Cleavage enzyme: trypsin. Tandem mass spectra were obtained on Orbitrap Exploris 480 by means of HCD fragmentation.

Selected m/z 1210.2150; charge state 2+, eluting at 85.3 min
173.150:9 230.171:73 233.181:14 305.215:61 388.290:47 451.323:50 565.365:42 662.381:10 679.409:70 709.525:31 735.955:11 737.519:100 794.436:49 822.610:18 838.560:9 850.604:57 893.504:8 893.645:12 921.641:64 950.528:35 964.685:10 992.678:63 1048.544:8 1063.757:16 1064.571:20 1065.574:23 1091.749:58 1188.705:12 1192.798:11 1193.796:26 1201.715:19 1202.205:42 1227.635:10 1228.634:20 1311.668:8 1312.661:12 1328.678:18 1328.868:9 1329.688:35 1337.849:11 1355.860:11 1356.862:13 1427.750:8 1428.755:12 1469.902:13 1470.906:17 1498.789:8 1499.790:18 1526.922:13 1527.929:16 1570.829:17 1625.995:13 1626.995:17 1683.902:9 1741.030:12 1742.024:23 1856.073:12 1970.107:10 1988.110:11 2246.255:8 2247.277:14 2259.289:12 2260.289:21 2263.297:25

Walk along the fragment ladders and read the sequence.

The precursor at m/z 1210.2150 with charge 2+ has a neutral mass of 2418.415 Da.

y ions: C-terminus first, starting mass water plus a proton (19.018):
y1 451.323: +432.305 = K(+304.21)
y2 565.365: +114.042 = N
y3 679.409: +114.044 = N
y4 794.436: +115.027 = D
y5 893.504: +99.068 = V
y6 950.528: +57.024 = G
y7 1064.571: +114.043 = N
y8 1227.635: +163.064 = Y
y9 1328.678: +101.043 = T
y10 1427.750: +99.072 = V
y11 1498.789: +71.039 = A
What remains between the final y ion and the whole peptide (MH+)? 920.63 = an unread stretch

b ladder, read from the N-terminal end, beginning with a proton (1.007):
b1 737.519: +736.512 = K(+304.21) with the terminal +304.21
b2 850.604: +113.085 = L/I
b3 921.641: +71.037 = A
b4 992.678: +71.037 = A
b5 1091.749: +99.071 = V
b6 1192.798: +101.049 = T
b7 1355.860: +163.062 = Y
b8 1469.902: +114.042 = N
b9 1526.922: +57.020 = G
b10 1625.995: +99.073 = V
b11 1741.030: +115.035 = D
What remains between the final b ion and the whole peptide (MH+, less water)? 660.38 = an unread stretch

Spectrum assigned to (+304.21)-K(+304.21)LAAVTYNGVDNNK(+304.21) (calc. 2418.405 Da). Note that the steps do not separate L from I.

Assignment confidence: 99%
What each peak is: {"y1": 451.323, "y2": 565.365, "y3": 679.409, "y4": 794.436, "y5": 893.504, "y6": 950.528, "y7": 1064.571, "y8": 1227.635, "y9": 1328.678, "y10": 1427.750, "y11": 1498.789, "b1": 737.519, "b2": 850.604, "b3": 921.641, "b4": 992.678, "b5": 1091.749, "b6": 1192.798, "b7": 1355.860, "b8": 1469.902, "b9": 1526.922, "b10": 1625.995, "b11": 1741.030, "y3-17": 662.381, "b7-18": 1337.849, "a1": 709.525, "a2": 822.610, "a3": 893.645, "a4": 964.685, "a5": 1063.757, "whole tag": 305.215, "y7 isotope": 1065.574, "b7 isotope": 1356.862, "y10 isotope": 1428.755, "b8 isotope": 1470.906, "b9 isotope": 1527.929, "b10 isotope": 1626.995, "b11 isotope": 1742.024}